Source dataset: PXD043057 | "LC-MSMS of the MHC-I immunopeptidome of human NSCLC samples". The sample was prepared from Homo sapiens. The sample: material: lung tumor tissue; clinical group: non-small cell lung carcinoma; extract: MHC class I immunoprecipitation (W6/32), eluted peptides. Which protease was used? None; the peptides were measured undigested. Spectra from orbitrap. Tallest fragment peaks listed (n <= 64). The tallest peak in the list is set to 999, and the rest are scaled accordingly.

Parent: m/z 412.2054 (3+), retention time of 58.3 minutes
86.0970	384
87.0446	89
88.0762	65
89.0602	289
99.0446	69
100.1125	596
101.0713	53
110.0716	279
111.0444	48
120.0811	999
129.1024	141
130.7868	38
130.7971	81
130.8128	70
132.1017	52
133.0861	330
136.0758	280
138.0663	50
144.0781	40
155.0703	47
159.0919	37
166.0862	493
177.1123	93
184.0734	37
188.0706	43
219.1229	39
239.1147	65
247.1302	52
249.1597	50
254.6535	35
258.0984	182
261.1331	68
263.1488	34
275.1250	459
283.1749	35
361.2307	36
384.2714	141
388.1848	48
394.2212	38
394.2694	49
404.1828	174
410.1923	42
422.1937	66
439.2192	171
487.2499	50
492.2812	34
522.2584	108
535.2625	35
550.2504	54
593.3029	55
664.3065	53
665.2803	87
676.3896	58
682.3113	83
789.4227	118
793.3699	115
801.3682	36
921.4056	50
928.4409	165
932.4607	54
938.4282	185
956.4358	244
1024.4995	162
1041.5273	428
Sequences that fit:
#1 HHFQDKYLF (99%)
PTMs: none
Calculated monoisotopic mass: 1233.5931 Da
Share of listed intensity explained: 50%
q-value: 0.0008
Taxon: Homo sapiens
Measured neutral mass: 1233.594 Da
Residues whose order the peaks leave open: none
Assignments:
86.0970	384 [imm L/I]
87.0446	89 [?]
88.0762	65 [?]
89.0602	289 [?]
99.0446	69 [?]
100.1125	596 [?]
101.0713	53 [imm Q]
110.0716	279 [imm H]
111.0444	48 [?]
120.0811	999 [imm F]
129.1024	141 [?]
130.7868	38 [?]
130.7971	81 [?]
130.8128	70 [?]
132.1017	52 [?]
133.0861	330 [?]
136.0758	280 [imm Y]
138.0663	50 [b2 2+]
144.0781	40 [?]
155.0703	47 [?]
159.0919	37 [?]
166.0862	493 [y1]
177.1123	93 [?]
184.0734	37 [?]
188.0706	43 [?]
219.1229	39 [?]
239.1147	65 [?]
247.1302	52 [a2]
249.1597	50 [?]
254.6535	35 [?]
258.0984	182 [?]
261.1331	68 [?]
263.1488	34 [?]
275.1250	459 [b2]
283.1749	35 [?]
361.2307	36 [?]
384.2714	141 [?]
388.1848	48 [b6-H2O 2+]
394.2212	38 [?]
394.2694	49 [?]
404.1828	174 [b3-H2O]
410.1923	42 [?]
422.1937	66 [b3]
439.2192	171 [?]
487.2499	50 [?]
492.2812	34 [?]
522.2584	108 [a4]
535.2625	35 [b8 2+]
550.2504	54 [b4]
593.3029	55 [?]
664.3065	53 [?]
665.2803	87 [b5]
676.3896	58 [?]
682.3113	83 [?]
789.4227	118 [?]
793.3699	115 [b6]
801.3682	36 [?]
921.4056	50 [?]
928.4409	165 [a7]
932.4607	54 [?]
938.4282	185 [b7-H2O]
956.4358	244 [b7]
1024.4995	162 [?]
1041.5273	428 [?]